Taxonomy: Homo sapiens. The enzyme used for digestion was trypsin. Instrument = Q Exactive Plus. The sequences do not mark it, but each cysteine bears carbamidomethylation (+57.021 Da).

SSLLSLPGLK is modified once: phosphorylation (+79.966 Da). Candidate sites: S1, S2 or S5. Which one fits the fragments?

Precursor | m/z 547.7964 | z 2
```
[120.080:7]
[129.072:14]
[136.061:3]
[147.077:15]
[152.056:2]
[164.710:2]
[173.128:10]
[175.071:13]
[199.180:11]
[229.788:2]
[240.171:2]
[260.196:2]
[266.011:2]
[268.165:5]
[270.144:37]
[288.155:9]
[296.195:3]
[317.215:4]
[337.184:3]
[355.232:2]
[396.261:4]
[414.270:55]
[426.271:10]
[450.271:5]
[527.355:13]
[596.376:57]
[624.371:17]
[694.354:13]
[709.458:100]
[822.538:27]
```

SSLLS(ph)LPGLK, modified at S5. There is a fit between b2 at 175.071, b3 at 288.155 and y6 at 694.354 and S5, and none between b2 at 175.071, b3 at 288.155 and y6 at 694.354 and S2. For b2 at 175.071, b3 at 288.155 and y6 at 694.354, S5 gives a match and placement on S1 gives none.

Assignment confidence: high
Annotated peaks: 147.077 [a2] | 175.071 [b2] | 260.196 [y2] | 268.165 [internal-LPG] | 270.144 [b3-18] | 288.155 [b3] | 317.215 [y3] | 355.232 [y7-98^2] | 396.261 [y4-18] | 414.270 [y4] | 527.355 [y5] | 596.376 [y6-98] | 694.354 [y6] | 709.458 [y7-98] | 822.538 [y8-98]